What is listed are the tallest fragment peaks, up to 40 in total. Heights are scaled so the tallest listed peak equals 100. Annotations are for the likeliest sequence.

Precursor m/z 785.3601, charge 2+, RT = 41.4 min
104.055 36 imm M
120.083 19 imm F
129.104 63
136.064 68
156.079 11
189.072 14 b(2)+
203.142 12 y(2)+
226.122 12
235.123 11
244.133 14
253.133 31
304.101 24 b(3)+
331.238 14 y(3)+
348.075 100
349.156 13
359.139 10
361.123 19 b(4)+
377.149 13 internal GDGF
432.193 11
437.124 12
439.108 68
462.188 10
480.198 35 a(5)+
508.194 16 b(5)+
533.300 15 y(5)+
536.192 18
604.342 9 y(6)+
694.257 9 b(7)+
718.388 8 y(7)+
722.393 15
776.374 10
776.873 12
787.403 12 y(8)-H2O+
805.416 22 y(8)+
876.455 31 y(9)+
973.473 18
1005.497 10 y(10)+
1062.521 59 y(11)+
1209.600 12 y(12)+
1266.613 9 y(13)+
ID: MGDGFGEASNASDKLA
Certainty: secure
Modified residues: none
Chemical formula: C64H100N18O26S
Calculated monoisotopic mass: 1568.6777 Da
Error: +17.8 ppm
Share of listed intensity explained: 44%
Protein: DUF3533 domain-containing protein (CNY62_10270, A0A291C051)
Organism: Brochothrix thermosphacta

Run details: Enzyme used for proteolysis: trypsin. Run on Q Exactive HF-X, fragmented with HCD.